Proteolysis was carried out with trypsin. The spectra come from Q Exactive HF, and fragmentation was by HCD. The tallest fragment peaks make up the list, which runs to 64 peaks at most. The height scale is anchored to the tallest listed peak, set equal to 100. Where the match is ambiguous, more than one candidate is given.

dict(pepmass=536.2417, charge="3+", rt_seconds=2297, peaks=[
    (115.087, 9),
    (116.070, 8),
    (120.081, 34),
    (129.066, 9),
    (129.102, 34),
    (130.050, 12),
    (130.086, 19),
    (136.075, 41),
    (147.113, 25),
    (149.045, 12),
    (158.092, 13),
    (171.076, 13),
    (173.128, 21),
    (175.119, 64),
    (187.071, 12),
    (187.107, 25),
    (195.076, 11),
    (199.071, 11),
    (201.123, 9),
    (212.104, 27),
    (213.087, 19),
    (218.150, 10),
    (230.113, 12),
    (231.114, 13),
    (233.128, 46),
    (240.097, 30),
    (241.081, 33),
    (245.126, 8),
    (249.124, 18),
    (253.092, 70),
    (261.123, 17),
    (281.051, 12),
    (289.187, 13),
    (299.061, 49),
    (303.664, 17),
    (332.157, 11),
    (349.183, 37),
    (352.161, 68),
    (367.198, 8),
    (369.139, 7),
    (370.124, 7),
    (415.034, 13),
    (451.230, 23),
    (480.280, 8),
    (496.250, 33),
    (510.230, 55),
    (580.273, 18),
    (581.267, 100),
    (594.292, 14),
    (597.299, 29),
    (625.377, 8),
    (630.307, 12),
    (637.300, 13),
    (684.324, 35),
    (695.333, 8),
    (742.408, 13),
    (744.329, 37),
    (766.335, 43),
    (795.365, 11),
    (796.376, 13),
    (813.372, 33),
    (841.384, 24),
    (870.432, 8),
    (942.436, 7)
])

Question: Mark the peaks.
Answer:
- 175.12: y1
- 510.23: y4
- 581.27: y5
- 744.33: y6
- 841.38: y7
- 253.09: b2
- 352.16: b3
- 451.23: b4
- 580.27: b5
- 637.30: b6
- 766.34: b7
- 158.09: y1-NH3
- 332.16: int PYA
- 136.08: imm. Y

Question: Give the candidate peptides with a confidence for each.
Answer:
  DHVVEGEPYAGYDR - 99%

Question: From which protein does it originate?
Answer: Glycosaminoglycan xylosylkinase (FAM20B, O75063, Homo sapiens), residues 130 to 143.